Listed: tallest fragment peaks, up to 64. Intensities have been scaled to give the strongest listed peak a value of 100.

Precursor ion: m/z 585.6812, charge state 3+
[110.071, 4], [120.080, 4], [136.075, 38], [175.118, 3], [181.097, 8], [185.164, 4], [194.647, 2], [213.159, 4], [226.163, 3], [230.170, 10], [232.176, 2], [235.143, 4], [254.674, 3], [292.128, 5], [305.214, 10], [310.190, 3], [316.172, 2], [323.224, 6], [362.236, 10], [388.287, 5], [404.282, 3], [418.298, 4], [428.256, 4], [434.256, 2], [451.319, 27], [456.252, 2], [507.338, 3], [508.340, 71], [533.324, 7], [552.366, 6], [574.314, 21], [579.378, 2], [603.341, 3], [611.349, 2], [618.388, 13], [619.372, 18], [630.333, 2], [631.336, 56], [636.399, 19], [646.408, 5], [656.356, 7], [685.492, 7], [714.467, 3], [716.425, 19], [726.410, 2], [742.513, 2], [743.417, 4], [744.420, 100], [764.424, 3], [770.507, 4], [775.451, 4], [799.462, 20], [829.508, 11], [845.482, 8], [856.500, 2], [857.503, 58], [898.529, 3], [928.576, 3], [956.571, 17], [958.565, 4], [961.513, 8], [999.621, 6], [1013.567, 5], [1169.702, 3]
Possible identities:
#1 [TMTpro]-GPN[Deamidated]GLLVYQGK[TMTpro] (prob. 0.98)
Mods: a TMTpro tag on the N-terminus, deamidation on N3 and a TMTpro tag on K11
Elemental formula: C68[13C]14H133N15[15N]4O22
Explained intensity: 77%
Bonds covered: 9 of 10
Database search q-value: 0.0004
Measured neutral mass: 1754.022 Da
Fragment assignments: 136.075 imm Y; 185.164 internal LV-28; 213.159 internal LV; 226.163 y1^2; 254.674 y2^2; 292.128 internal YQ; 305.214 intact tag; 310.190 y3-17^2; 362.236 b1; 451.319 y1; 508.340 y2; 574.314 b3; 603.341 a4; 618.388 y3-18; 619.372 y3-17; 631.336 b4; 636.399 y3; 716.425 a5; 726.410 b5-18; 744.420 b5; 799.462 y4; 829.508 a6; 857.503 b6; 898.529 y5; 928.576 a7; 956.571 b7

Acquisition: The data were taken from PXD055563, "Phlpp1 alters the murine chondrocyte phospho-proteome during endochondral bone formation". Sample origin: Mus musculus. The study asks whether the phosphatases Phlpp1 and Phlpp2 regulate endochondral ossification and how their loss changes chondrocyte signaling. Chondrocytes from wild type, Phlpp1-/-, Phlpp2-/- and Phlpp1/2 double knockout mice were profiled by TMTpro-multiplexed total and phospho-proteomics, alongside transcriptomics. Sample conditions: material: chondrocytes; extract: total protein (unenriched); fraction: 10. Cleavage enzyme: trypsin. Note that the instrument was Orbitrap Fusion Lumos.